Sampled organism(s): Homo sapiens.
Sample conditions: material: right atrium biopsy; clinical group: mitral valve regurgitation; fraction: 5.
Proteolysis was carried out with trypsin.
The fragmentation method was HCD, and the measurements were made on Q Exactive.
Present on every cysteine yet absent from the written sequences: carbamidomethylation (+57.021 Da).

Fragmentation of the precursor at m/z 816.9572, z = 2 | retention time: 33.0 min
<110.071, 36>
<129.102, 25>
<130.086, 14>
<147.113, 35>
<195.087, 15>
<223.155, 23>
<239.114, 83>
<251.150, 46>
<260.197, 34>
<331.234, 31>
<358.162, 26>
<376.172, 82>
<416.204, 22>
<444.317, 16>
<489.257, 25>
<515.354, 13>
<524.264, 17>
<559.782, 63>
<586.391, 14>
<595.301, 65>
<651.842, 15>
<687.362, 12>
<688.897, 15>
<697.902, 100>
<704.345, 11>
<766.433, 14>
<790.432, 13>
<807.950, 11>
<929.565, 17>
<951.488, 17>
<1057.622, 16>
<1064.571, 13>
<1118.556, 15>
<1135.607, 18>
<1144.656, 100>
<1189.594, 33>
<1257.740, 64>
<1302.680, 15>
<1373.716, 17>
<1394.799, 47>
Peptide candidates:
1. THHLSQITEAALALK	high, 99%
Formula: C72H121N21O22; Error: +0.2 ppm; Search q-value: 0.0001; Organism: Homo sapiens; Precursor neutral mass: 1631.900 Da; Residues the ladder does not order: I7-E9
Annotation:
<110.071, 36> <imm. H>
<129.102, 25> <y1-H2O>
<130.086, 14> <y1-NH3>
<147.113, 35> <y1>
<195.087, 15> <unknown>
<223.155, 23> <int HL-CO>
<239.114, 83> <b2>
<251.150, 46> <int HL>
<260.197, 34> <y2>
<331.234, 31> <y3>
<358.162, 26> <b3-H2O>
<376.172, 82> <b3>
<416.204, 22> <unknown>
<444.317, 16> <y4>
<489.257, 25> <b4>
<515.354, 13> <y5>
<524.264, 17> <b9++>
<559.782, 63> <b10++>
<586.391, 14> <y6>
<595.301, 65> <b11++>
<651.842, 15> <b12++>
<687.362, 12> <b13++>
<688.897, 15> <y13-H2O++>
<697.902, 100> <y13++>
<704.345, 11> <b6>
<766.433, 14> <y14++>
<790.432, 13> <unknown>
<807.950, 11> <p-H2O++>
<929.565, 17> <y9>
<951.488, 17> <unknown>
<1057.622, 16> <y10>
<1064.571, 13> <unknown>
<1118.556, 15> <b10>
<1135.607, 18> <unknown>
<1144.656, 100> <y11>
<1189.594, 33> <b11>
<1257.740, 64> <y12>
<1302.680, 15> <b12>
<1373.716, 17> <b13>
<1394.799, 47> <y13>